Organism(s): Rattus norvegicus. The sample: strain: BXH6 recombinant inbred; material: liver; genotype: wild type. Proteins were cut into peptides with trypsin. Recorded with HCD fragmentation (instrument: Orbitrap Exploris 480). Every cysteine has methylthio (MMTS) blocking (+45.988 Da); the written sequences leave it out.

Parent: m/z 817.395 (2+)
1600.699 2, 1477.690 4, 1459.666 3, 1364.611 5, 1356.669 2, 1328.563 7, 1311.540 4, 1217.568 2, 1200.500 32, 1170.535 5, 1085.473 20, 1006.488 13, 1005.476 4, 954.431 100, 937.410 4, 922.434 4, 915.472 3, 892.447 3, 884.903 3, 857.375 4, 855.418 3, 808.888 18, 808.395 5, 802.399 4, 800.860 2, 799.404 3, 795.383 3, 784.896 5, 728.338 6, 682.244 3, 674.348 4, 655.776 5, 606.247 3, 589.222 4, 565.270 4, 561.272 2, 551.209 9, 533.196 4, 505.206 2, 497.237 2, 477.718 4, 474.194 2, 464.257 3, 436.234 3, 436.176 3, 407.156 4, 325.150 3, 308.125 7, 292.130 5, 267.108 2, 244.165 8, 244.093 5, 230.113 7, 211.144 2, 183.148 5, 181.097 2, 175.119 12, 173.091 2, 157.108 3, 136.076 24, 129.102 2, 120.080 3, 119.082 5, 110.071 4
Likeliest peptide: RLPTEEEWEFAAR - probable
Calculated mass: 1632.7896 Da
Explained intensity: 15%
Bond coverage: 5 of 12
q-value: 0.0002
Protein match: Inactive C-alpha-formylglycine-generating enzyme 2 (Sumf2, A6J0P7)
Species: Rattus norvegicus
Neutral mass: 1632.775 Da
Order not fixed by the main ion series: P3-E7, W8-E9, F10-A12
Ions assigned: 808.888 = precursor-NH3++; 175.119 = y1+; 1364.611 = y11+; 1170.535 = b9+; 808.395 = precursor-H2O++; 1477.690 = y12+; 464.257 = y4+; 120.080 = imm. F; 855.418 = b7+; 157.108 = y1-H2O+; 1459.666 = b12+